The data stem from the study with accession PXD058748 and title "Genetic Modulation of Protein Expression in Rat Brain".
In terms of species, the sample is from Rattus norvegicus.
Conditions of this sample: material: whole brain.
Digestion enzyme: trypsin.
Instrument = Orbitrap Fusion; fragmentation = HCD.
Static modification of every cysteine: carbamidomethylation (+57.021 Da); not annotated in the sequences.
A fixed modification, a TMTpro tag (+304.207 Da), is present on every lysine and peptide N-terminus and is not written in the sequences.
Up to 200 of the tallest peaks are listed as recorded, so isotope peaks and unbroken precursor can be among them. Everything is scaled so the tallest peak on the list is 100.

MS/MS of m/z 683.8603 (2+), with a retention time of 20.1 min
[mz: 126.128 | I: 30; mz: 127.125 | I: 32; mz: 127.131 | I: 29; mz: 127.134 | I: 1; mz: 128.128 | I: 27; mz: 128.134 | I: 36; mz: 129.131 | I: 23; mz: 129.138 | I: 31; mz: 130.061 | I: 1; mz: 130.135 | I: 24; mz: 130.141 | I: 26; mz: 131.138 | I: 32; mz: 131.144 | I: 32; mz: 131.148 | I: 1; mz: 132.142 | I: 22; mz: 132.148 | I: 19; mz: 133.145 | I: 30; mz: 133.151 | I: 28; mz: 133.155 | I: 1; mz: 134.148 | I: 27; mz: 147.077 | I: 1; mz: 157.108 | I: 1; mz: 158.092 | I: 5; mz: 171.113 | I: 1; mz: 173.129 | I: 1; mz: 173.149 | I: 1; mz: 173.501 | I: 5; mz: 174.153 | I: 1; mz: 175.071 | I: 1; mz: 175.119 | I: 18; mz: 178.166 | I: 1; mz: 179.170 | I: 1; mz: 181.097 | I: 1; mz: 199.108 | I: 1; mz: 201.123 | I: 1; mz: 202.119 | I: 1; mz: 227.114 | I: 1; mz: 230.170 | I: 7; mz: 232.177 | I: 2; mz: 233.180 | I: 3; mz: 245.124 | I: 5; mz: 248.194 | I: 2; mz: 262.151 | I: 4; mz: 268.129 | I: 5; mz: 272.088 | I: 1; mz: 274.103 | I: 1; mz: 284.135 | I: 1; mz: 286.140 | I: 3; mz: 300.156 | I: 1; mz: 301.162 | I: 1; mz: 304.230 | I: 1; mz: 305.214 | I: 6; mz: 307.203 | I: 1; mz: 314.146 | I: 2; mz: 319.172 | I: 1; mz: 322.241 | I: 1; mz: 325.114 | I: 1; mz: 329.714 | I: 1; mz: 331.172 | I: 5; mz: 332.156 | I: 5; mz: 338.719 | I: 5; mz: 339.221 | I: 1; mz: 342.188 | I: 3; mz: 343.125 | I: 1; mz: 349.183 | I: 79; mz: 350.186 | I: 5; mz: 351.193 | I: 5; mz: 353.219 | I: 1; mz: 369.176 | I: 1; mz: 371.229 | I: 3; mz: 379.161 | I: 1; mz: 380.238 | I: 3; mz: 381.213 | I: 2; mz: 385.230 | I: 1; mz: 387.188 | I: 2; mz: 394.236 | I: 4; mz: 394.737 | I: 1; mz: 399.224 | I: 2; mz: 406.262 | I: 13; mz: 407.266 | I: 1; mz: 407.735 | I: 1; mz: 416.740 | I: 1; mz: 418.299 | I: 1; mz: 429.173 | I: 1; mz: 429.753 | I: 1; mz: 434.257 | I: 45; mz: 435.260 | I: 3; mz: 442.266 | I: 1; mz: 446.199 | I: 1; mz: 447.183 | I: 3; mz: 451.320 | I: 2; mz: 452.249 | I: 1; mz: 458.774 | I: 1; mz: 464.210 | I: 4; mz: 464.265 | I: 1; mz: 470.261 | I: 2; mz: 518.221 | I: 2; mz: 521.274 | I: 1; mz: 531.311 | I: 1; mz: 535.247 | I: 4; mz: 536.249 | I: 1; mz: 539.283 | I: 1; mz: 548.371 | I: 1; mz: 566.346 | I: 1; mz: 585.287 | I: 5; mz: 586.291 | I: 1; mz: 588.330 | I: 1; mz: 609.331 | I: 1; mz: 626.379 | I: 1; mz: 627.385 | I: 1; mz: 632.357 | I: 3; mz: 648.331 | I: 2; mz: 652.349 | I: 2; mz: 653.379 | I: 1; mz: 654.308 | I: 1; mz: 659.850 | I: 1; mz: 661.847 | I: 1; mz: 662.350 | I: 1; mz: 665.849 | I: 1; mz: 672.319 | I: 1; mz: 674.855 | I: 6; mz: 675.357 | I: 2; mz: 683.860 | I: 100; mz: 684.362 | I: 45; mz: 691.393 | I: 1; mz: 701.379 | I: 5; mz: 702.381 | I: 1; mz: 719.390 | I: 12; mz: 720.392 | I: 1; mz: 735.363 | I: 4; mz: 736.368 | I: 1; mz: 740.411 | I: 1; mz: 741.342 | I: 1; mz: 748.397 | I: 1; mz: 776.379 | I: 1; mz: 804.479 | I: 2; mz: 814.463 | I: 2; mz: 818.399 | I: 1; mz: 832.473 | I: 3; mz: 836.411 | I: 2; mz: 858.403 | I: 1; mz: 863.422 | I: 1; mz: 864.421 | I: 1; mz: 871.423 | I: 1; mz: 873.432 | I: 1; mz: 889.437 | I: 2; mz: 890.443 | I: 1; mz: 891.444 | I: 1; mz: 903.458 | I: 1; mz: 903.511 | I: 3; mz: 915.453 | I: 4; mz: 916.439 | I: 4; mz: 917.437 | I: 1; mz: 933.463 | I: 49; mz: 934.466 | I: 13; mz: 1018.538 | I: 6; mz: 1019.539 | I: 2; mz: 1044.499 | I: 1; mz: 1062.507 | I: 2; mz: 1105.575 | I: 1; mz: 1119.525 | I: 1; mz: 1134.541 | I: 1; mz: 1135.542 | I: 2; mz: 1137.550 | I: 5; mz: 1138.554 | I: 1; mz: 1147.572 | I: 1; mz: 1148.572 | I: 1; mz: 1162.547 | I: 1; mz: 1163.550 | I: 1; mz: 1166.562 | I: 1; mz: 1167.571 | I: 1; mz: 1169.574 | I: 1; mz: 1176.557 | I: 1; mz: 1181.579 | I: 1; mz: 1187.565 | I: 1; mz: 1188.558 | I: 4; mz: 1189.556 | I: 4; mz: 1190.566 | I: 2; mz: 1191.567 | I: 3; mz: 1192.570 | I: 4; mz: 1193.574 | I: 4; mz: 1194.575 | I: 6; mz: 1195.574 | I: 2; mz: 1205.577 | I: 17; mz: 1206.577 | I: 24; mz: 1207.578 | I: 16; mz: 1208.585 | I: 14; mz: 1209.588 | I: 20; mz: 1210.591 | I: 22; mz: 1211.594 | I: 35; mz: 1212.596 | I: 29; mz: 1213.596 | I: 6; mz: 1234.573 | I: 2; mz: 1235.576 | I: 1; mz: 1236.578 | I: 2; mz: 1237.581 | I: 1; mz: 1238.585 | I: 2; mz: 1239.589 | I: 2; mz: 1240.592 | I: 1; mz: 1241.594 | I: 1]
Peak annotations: y1 at 175.119, y2 at 262.151, y3 at 349.183, y4 at 464.210, y5 at 535.247, y5++ at 268.129, y6 at 648.331, y7 at 735.363, y8 at 836.411, y9 at 933.463, b1 at 434.257, b2 at 531.311, b3 at 632.357, b4 at 719.390, b5 at 832.473, b6 at 903.511, b7 at 1018.538, b8 at 1105.575, y1-H2O at 157.108, y1-NH3 at 158.092, y2-NH3 at 245.124, y3-H2O at 331.172, y3-NH3 at 332.156, y4-H2O at 446.199, y4-NH3 at 447.183, y5-NH3 at 518.221, y8-H2O at 818.399, y9-H2O at 915.453, y9-NH3 at 916.439, b4-H2O at 701.379, b5-H2O at 814.463, a1 at 406.262, a4 at 691.393, a5 at 804.479, prec-H2O++ at 674.855, prec++ at 683.860, int SS-CO at 147.077, int PT-CO at 171.113, int SI-CO at 173.129, int SS at 175.071, int PT-H2O at 181.097, int PT at 199.108, int SI at 201.123, int ADS at 274.103, int PTS at 286.140, int IAD at 300.156, int SIAD at 387.188, int PTSI at 399.224, int PTSIA at 470.261, int PTSIAD at 585.287, whole tag at 305.214, reporter ion at 126.128, reporter ion at 127.125, reporter ion at 127.131, reporter ion at 127.134, reporter ion at 128.128, reporter ion at 128.134, reporter ion at 129.131, reporter ion at 129.138, reporter ion at 130.135, reporter ion at 130.141, reporter ion at 131.138, reporter ion at 131.144, reporter ion at 131.148, reporter ion at 132.142, reporter ion at 132.148, reporter ion at 133.145, reporter ion at 133.151, reporter ion at 133.155, reporter ion at 134.148, y3 isotope at 350.186, a1 isotope at 407.266, b1 isotope at 435.260, y5 isotope at 536.249, int PTSIAD isotope at 586.291, prec-H2O++ isotope at 675.357, prec++ isotope at 684.362, b4-H2O isotope at 702.381, b4 isotope at 720.392, y7 isotope at 736.368, y9-NH3 isotope at 917.437, y9 isotope at 934.466, b7 isotope at 1019.539
ID: EPTSIADSSR (prob. 99%)
Molecular formula: C50[13C]7H96N14[15N]2O22
Precursor error: -0.0 ppm
Explained intensity: 74%
Bond coverage: 9 of 9
Protein: Palmitoyltransferase ZDHHC5 (Zdhhc5, Q2THW7)
Order not shown by the fragments: none